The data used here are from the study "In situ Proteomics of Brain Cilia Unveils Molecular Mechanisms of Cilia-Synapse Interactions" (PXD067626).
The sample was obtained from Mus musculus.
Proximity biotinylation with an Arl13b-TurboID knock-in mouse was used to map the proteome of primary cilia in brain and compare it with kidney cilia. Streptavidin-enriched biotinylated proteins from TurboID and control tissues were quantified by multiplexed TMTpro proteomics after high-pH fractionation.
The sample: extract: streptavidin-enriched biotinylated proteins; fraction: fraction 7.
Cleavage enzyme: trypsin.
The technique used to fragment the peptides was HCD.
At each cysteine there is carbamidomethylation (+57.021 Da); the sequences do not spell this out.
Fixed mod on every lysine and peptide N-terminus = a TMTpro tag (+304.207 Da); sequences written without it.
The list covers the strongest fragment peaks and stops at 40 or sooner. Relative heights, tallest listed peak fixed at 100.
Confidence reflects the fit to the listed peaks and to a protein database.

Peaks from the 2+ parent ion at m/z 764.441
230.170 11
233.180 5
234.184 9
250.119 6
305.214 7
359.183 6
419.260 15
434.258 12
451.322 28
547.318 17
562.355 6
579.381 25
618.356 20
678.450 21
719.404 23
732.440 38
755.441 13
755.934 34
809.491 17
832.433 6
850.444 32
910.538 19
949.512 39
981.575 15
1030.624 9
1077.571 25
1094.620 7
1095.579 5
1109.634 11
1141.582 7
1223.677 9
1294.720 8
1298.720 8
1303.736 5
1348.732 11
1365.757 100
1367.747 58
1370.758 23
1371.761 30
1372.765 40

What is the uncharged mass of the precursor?
With 1.00728 as the proton mass, (m/z − 1.00728) × 2 = 1526.867 Da.

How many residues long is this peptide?
8 residues.

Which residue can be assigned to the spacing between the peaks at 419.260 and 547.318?
The difference is 128.058, which corresponds to glutamine (Q), residue mass 128.059.

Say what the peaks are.
* 305.214 = tag ion
* 419.260 = b1
* 451.322 = y1
* 547.318 = b2
* 562.355 = y2-NH3
* 579.381 = y2
* 618.356 = b3
* 678.450 = y3
* 719.404 = b4
* 755.441 = prec-H2O++
* 755.934 = prec-NH3++
* 809.491 = y4
* 832.433 = b5-H2O
* 850.444 = b5
* 910.538 = y5
* 949.512 = b6
* 981.575 = y6
* 1077.571 = b7
* 1109.634 = y7

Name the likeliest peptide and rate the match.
{"NQATMVQK": "99%"}

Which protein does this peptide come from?
Diacylglycerol kinase zeta (Dgkz, Q80UP3), residues 618 to 625.